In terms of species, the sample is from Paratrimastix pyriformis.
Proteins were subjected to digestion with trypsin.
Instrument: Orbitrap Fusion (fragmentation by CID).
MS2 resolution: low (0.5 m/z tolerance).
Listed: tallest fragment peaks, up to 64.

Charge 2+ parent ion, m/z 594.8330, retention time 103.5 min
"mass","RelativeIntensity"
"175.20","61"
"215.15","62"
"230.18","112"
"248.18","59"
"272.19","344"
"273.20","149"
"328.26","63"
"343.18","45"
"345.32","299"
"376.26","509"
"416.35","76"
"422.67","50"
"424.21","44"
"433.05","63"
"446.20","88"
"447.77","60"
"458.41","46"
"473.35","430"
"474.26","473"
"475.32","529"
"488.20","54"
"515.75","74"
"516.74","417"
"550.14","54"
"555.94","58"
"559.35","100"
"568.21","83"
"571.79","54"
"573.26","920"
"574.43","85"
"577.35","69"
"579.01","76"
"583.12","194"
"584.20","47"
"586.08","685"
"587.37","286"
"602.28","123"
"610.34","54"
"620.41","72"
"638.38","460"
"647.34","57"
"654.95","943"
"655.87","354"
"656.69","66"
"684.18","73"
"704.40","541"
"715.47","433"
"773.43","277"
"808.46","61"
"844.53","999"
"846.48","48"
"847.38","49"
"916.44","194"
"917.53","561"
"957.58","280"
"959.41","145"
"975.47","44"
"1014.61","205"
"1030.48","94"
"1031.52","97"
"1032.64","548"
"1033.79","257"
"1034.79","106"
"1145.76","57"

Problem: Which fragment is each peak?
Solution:
- 175.20: y1
- 416.35: y4
- 602.28: y5
- 715.47: y6
- 844.53: y7
- 474.26: b2
- 587.37: b3
- 773.43: b4
- 957.58: b6
- 1014.61: b7
- 215.15: y2-17
- 328.26: y3-17
- 446.20: a2
- 559.35: a3
- 345.32: y3 or b1
- 586.08: p-18^2

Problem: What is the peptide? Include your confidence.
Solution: (tmt)-DEIWALGR
Conf.: 99%

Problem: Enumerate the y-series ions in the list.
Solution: y1, y4, y5, y6 and y7.

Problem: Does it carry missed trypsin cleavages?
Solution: No site was missed.

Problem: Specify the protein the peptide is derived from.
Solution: RWD domain-containing protein (PAPYR_9082, A0ABQ8UAU0), residues 7 to 14.